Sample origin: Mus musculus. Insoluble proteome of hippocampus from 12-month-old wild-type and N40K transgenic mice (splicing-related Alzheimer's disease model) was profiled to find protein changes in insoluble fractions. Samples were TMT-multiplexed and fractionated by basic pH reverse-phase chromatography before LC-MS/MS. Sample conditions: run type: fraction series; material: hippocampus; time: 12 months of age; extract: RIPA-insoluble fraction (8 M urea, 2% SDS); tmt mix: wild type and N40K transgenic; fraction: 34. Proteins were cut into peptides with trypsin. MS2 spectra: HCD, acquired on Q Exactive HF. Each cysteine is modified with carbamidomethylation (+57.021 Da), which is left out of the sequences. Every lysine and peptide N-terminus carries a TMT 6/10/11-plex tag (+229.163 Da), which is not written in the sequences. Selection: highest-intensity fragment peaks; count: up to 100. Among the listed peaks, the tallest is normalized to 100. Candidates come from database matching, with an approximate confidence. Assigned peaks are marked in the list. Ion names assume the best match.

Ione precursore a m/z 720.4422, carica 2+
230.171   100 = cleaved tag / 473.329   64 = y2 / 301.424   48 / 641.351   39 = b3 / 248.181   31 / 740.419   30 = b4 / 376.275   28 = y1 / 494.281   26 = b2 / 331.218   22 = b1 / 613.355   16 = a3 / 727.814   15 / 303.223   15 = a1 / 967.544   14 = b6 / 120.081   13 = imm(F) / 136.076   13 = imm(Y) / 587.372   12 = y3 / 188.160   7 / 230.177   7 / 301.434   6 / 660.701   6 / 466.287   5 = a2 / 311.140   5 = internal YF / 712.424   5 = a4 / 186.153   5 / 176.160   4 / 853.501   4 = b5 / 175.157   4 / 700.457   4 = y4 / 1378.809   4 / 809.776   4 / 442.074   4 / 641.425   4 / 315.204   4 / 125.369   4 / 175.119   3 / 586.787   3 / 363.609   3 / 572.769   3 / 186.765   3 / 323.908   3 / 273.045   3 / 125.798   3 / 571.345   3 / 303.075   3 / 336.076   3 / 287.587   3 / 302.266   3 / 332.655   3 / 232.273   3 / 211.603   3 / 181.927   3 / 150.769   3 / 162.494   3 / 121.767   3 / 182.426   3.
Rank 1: TYFVINPK
Conf.: 90%
Modifications: only the fixed ones | Share of listed intensity explained: 65% | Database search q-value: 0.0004 | Protein: Adenylate cyclase type 2 (Adcy2, Q80TL1) | Species: Mus musculus | Neutral mass: 1438.870 Da